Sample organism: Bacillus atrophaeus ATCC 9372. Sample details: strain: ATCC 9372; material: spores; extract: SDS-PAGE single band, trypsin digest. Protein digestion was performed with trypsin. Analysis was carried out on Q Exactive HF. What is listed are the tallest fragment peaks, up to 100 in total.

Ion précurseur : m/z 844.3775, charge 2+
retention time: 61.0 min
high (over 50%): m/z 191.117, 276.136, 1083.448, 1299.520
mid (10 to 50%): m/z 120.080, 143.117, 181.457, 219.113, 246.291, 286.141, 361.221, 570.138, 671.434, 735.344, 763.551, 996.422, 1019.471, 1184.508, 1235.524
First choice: AFGIDTSNM(ox)STEEAAK (prob. 90%)
Chemical formula: C69H110N18O29S
Calculated monoisotopic mass: 1686.7407 Da
Precursor error: -0.1 ppm
Explained intensity: 65%
Source protein: Choline dehydrogenase (BATR1942_13340, A0ABM5M0C2)
Protein positions: 319-334
Species: Bacillus atrophaeus
Residues whose order the peaks leave open: A1-F2, N8-M9, S10-K16
Identified fragments: 120.080 immonium F, 191.117 a2, 219.113 b2, 276.136 b3, 735.344 y7, 996.422 y9, 1083.448 y10, 1184.508 y11, 1235.524 y12-CH4SO, 1299.520 y12